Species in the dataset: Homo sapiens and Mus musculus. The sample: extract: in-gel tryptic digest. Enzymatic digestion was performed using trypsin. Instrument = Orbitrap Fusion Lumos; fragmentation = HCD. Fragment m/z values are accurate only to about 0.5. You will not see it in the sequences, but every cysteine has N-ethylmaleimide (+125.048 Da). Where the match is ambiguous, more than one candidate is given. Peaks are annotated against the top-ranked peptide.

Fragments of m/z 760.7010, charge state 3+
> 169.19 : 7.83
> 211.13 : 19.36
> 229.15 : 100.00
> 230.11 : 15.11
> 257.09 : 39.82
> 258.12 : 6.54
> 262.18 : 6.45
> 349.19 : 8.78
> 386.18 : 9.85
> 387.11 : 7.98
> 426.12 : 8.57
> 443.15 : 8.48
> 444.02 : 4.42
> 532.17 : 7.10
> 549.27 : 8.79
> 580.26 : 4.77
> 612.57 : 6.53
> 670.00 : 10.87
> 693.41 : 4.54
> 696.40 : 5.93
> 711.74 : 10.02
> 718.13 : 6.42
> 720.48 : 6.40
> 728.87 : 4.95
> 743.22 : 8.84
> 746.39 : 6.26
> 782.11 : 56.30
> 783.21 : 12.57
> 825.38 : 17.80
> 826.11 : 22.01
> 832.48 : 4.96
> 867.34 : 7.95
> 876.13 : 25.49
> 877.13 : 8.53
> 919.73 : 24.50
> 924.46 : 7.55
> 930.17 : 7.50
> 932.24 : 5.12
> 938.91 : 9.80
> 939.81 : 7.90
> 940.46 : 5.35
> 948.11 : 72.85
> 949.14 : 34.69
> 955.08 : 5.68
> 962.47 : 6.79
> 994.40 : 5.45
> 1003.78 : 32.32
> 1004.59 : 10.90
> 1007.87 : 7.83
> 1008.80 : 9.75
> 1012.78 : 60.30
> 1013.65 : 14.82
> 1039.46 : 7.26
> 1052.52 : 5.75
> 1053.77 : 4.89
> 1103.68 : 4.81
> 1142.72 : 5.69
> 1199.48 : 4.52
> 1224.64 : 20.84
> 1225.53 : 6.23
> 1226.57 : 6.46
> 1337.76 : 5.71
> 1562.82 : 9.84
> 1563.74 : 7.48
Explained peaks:
229.15 a2
257.09 b2
262.18 y2
349.19 y3
386.18 b3
426.12 b4-NH3
443.15 b4
532.17 y5-NH3
549.27 y5
696.40 y6
782.11 y14++
825.38 y7
876.13 y16++
919.73 y17++
924.46 y8
938.91 y18-H2O++
948.11 y18++
1003.78 y19-H2O++
1012.78 y19++
1039.46 b10-NH3
1052.52 y9
1224.64 y11
1225.53 y11 isotope
1337.76 y12
1562.82 y14
1563.74 y14 isotope
Possible identities:
- (ac)-DVEGSTSPQIGDKVEFSISDK (75%)
Observed mass: 2279.081 Da